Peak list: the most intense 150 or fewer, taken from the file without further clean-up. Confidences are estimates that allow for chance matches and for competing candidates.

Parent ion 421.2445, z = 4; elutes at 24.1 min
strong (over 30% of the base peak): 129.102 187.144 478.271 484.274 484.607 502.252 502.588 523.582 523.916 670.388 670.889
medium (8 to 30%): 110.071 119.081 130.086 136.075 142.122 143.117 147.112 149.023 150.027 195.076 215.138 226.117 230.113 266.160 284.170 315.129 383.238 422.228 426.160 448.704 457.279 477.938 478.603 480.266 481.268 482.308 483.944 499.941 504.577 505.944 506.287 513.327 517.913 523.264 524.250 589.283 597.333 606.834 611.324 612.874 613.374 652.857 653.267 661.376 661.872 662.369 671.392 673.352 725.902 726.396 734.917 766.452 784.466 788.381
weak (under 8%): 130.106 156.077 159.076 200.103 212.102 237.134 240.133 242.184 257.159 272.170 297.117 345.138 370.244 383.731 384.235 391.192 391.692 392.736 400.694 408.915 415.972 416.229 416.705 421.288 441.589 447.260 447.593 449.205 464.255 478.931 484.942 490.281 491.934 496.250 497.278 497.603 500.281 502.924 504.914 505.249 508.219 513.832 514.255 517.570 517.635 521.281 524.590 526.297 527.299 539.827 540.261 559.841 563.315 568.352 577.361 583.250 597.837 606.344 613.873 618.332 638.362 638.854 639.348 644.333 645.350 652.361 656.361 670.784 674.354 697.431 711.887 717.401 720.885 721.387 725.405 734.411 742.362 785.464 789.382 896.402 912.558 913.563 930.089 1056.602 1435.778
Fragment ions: immonium H at 110.07, y_1-H2O at 129.10, y_1-NH3 at 130.09, y_1-H2O M+1 at 130.11, y_1 at 147.11, a_2 at 187.14, b_2 at 215.14, y_2-H2O at 266.16, y_2 at 284.17, int QDA at 315.13, int TQD at 345.14, int QLK at 370.24, y_3 at 383.24, y_7-H2O²⁺ at 383.73, y_7-H2O²⁺ M+1 at 384.24, y_7²⁺ at 392.74, y_11³⁺ at 408.92, y_12³⁺ at 447.26, int QLKS at 457.28, y_4 at 482.31, y_9²⁺ at 513.33, y_9²⁺ M+1 at 513.83, y_10-H2O²⁺ at 568.35, y_10²⁺ at 577.36, y_11²⁺ at 612.87, y_11²⁺ M+1 at 613.37, y_11²⁺ M+2 at 613.87, y_12-H2O²⁺ at 661.38, y_12-H2O²⁺ M+1 at 661.87, y_12-H2O²⁺ M+2 at 662.37, y_12²⁺ at 670.39, y_12²⁺ M+1 at 670.89, y_12²⁺ M+2 at 671.39, y_6 at 697.43, y_13-H2O²⁺ at 725.41, y_13-NH3²⁺ at 725.90, y_13²⁺ at 734.41, y_7-H2O at 766.45, y_7 at 784.47, y_7 M+1 at 785.46, y_8 at 912.56, y_8 M+1 at 913.56
Sequence: ITQDAQLKSSKVVHK
How sure: very strong
Also possible: none close
Modified residues: none; Formula: C73H128N22O23; Theoretical neutral mass: 1680.9523 Da; Mass error: -2.0 ppm; Share of listed intensity explained: 33%; Protein: Corticosteroid-binding globulin (SERPINA6, P08185); Protein's organism: Homo sapiens; Precursor neutral mass: 1680.949 Da; Residues whose order the peaks leave open: I1-T2, S10-K11

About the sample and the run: Species: Homo sapiens. For digestion, trypsin was used. The experiment used HCD for fragmentation.